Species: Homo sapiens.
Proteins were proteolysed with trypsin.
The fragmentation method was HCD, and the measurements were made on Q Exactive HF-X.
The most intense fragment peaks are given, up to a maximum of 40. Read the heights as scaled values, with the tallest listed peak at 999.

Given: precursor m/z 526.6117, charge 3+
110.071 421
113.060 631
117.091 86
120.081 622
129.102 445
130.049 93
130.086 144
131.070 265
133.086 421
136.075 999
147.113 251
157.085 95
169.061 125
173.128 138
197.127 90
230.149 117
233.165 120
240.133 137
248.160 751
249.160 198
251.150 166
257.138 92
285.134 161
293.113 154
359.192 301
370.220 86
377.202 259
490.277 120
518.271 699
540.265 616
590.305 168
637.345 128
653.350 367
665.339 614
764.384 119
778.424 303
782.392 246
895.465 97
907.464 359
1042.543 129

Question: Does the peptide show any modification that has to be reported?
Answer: None to report.

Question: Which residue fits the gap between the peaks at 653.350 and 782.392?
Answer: Measured gap 129.042 versus residue mass 129.043: a match to glutamate (E).

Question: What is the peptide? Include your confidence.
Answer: EGVIHFLELYETK
Estimated confidence: 99%

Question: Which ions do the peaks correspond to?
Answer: immonium H (110.071); immonium F (120.081); y1-H2O (129.102); y1-NH3 (130.086); immonium Y (136.075); y1 (147.113); b2-H2O (169.061); y2-H2O (230.149); y2 (248.160); internal IH (251.150); internal HF-CO (257.138); internal HF (285.134); internal YE (293.113); y3-H2O (359.192); y3 (377.202); b5-H2O (518.271); y4 (540.265); y9++ (590.305); y5 (653.350); b6-H2O (665.339); y6-H2O (764.384); b7-H2O (778.424); y6 (782.392); b8-H2O (907.464); y8 (1042.543)

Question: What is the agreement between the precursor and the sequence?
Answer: By calculation the m/z is 526.6118, which means an error of -0.3 ppm.

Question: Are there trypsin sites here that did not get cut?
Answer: None were missed.

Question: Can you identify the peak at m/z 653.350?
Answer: The annotation at m/z 653.350 is y5, which stands for the last 5 residues (LYETK), charge 1+.

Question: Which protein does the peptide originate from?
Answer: tRNA (guanosine(18)-2'-O)-methyltransferase TARBP1 (TARBP1, Q13395), residues 394 to 406.